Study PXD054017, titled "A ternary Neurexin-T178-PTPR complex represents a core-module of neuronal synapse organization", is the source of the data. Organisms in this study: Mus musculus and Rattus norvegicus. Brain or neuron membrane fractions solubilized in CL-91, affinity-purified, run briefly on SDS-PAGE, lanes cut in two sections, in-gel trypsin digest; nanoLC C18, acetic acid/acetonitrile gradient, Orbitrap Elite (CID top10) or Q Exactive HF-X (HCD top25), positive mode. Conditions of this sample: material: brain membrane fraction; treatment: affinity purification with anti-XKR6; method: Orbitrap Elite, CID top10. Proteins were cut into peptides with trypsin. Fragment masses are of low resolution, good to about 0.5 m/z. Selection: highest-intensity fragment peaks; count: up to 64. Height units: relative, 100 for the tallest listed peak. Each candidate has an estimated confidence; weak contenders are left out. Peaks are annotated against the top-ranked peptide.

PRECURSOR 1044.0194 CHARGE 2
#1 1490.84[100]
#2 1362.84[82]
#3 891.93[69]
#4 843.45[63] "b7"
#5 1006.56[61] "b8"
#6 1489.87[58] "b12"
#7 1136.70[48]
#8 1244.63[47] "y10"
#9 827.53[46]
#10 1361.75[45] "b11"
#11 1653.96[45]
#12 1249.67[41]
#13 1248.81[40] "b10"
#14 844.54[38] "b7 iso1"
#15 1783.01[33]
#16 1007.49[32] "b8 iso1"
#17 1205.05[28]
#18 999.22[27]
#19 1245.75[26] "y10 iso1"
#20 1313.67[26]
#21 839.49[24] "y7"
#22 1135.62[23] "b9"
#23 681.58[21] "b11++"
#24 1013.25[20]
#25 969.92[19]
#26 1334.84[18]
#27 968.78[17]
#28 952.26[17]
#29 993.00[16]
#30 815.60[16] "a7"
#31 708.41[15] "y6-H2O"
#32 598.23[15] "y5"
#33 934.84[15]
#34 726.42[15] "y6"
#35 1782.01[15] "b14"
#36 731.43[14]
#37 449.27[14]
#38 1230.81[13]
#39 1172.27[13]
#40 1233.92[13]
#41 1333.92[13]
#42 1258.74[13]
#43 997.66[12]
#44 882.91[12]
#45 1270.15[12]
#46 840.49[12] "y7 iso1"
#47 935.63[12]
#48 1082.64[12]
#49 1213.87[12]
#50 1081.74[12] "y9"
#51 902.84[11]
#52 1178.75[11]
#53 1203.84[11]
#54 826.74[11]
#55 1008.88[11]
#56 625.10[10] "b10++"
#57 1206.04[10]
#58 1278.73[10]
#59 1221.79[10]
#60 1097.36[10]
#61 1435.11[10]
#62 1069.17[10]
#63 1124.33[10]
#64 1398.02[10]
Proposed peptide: (fo)-YRDGPLLYELLQYESSL - 85%
PTMs: formylation on the N-terminus
Elemental formula: C96H143N21O31
Share of listed intensity explained: 38%
Cleavages seen: 7 of 16
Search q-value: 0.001
Residues the ladder does not order: Y1-L7, Y13-E14, S15-L17